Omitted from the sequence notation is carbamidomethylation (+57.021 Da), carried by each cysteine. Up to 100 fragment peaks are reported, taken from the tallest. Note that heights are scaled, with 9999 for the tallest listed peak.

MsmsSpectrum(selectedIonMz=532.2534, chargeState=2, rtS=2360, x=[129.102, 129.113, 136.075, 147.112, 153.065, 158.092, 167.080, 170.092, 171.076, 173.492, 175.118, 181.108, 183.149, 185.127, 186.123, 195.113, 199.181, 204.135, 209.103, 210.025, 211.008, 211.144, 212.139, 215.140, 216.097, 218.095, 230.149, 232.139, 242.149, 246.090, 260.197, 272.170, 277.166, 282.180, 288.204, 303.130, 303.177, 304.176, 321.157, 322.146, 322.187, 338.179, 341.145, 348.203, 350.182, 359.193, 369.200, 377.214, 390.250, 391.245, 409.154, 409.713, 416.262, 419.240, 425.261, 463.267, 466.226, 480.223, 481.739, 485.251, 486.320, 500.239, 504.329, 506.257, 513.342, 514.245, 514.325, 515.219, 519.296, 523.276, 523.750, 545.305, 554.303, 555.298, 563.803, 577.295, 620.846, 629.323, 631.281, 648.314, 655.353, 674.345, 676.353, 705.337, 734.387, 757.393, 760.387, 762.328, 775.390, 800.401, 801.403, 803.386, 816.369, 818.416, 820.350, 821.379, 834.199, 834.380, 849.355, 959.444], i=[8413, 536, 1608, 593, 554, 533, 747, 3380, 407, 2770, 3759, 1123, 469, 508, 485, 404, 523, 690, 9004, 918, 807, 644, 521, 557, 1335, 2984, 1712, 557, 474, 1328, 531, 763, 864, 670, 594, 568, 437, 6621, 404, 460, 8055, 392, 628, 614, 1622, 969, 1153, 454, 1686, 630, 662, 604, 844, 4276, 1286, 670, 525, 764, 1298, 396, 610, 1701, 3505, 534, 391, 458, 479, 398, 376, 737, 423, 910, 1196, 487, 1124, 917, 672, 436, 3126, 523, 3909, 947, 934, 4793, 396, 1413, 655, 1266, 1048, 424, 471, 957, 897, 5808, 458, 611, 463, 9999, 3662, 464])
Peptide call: NMYTEHLR [0.99]
Mods: none; Molecular formula: C45H70N14O14S; Theoretical neutral mass: 1062.4917 Da; Explained intensity: 18%; Backbone bonds with an ion: 6 of 7; From protein: Epididymis-specific alpha-mannosidase (Man2b2, O54782); Protein positions: 433-440
Annotated peaks: 129.11 = immonium R, 136.08 = immonium Y, 158.09 = y1-NH3, 175.12 = y1, 218.10 = a2, 246.09 = b2, 288.20 = y2, 409.15 = b3, 409.71 = y6++, 425.26 = y3, 466.23 = y7-H2O++, 554.30 = y4, 655.35 = y5, 800.40 = y6-H2O, 818.42 = y6

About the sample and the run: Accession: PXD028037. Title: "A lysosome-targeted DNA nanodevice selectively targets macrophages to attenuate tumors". Sample organism: Mus musculus. Peptides were generated by digestion with trypsin. The instrument was Orbitrap Fusion Lumos, and the fragmentation method was HCD.